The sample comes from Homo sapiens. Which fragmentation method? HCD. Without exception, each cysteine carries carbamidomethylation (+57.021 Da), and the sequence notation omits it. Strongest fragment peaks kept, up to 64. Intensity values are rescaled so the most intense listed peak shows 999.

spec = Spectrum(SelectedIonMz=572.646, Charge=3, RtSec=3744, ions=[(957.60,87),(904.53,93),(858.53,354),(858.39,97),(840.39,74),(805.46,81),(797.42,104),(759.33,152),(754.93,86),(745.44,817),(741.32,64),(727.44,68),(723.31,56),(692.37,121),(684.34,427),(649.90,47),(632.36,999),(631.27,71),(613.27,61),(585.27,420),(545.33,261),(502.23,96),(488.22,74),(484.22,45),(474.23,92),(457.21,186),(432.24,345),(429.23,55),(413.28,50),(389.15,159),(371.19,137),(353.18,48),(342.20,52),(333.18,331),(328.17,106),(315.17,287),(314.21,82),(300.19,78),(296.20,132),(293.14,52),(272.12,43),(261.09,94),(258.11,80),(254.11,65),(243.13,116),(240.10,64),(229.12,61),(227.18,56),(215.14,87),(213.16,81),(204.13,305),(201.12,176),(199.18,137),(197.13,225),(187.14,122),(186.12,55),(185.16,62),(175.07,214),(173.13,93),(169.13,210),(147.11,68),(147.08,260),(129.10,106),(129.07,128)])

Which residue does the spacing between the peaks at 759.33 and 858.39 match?
Difference 99.06, in line with valine (V) (residue mass 99.07).

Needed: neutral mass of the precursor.
Take the m/z, subtract 1.00728, multiply what remains by 3, and you get 1714.916 Da.

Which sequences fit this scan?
{"SSPVMEQVLLSLVEGK": "confident"}

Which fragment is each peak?
* 147.11 = y1
* 204.13 = y2
* 333.18 = y3
* 432.24 = y4
* 545.33 = y5
* 632.36 = y6
* 745.44 = y7
* 858.53 = y8
* 957.60 = y9
* 175.07 = b2
* 272.12 = b3
* 371.19 = b4
* 502.23 = b5
* 631.27 = b6
* 759.33 = b7
* 858.39 = b8
* 129.10 = y1-H2O
* 186.12 = y2-H2O
* 315.17 = y3-H2O
* 727.44 = y7-H2O
* 254.11 = b3-H2O
* 353.18 = b4-H2O
* 484.22 = b5-H2O
* 613.27 = b6-H2O
* 741.32 = b7-H2O
* 840.39 = b8-H2O
* 147.08 = a2
* 169.13 = internal-PV-CO
* 173.13 = internal-LS-CO
* 185.16 = internal-VL-CO
* 197.13 = internal-PV
* 199.18 = internal-LL-CO
* 201.12 = internal-LS
* 213.16 = internal-VL
* 227.18 = internal-LL
* 229.12 = internal-VE
* 240.10 = internal-EQ-H2O
* 258.11 = internal-EQ
* 261.09 = internal-ME
* 296.20 = internal-LLS-H2O
* 300.19 = internal-SLV
* 314.21 = internal-LLS
* 328.17 = internal-PVM
* 342.20 = internal-LVE
* 389.15 = internal-MEQ
* 413.28 = internal-VLLS
* 429.23 = internal-SLVE
* 457.21 = internal-PVME
* 488.22 = internal-VMEQ
* 585.27 = internal-PVMEQ
* 684.34 = internal-PVMEQV

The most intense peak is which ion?
m/z 632.36 is identified as y6, representing the last 6 residues (SLVEGK), charge 1+.

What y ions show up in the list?
y1, y2, y3, y4, y5, y6, y7, y8 and y9.